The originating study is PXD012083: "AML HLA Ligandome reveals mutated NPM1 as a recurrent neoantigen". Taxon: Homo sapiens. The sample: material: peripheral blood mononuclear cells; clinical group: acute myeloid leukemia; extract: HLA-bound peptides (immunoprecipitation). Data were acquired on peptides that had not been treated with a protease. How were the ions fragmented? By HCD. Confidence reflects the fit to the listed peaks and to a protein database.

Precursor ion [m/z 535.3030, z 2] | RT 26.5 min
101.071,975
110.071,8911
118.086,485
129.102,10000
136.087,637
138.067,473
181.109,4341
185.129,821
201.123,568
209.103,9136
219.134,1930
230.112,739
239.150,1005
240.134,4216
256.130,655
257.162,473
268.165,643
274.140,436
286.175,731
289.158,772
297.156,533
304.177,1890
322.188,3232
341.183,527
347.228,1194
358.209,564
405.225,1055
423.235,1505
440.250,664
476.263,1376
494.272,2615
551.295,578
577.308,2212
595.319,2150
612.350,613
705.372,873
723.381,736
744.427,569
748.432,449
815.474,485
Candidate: HAITATQKTV
Est. probability: 0.99
Mods: none
Elemental formula: C46H80N14O15
Calculated monoisotopic mass: 1068.5928 Da
Share of listed intensity explained: 71%
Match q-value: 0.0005
Protein: Glyceraldehyde-3-phosphate dehydrogenase (GAPDH, P04406)
Location: 179-188
Measured neutral mass: 1068.591 Da
Residues the ladder does not order: H1-A2
Labelled peaks: Q immonium at 101.071; H immonium at 110.071; y1 at 118.086; a2 at 181.109; int AI at 185.129; y2-H2O at 201.123; b2 at 209.103; y2 at 219.134; int TQ at 230.112; int TAT-H2O at 256.130; int QK at 257.162; int AIT-H2O at 268.165; int TAT at 274.140; int AIT at 286.175; b6-H2O(2+) at 289.158; b3-H2O at 304.177; b3 at 322.188; y3 at 347.228; int TQK at 358.209; b4-H2O at 405.225; b4 at 423.235; b5-H2O at 476.263; b5 at 494.272; b6-H2O at 577.308; b6 at 595.319; b7-H2O at 705.372; b7 at 723.381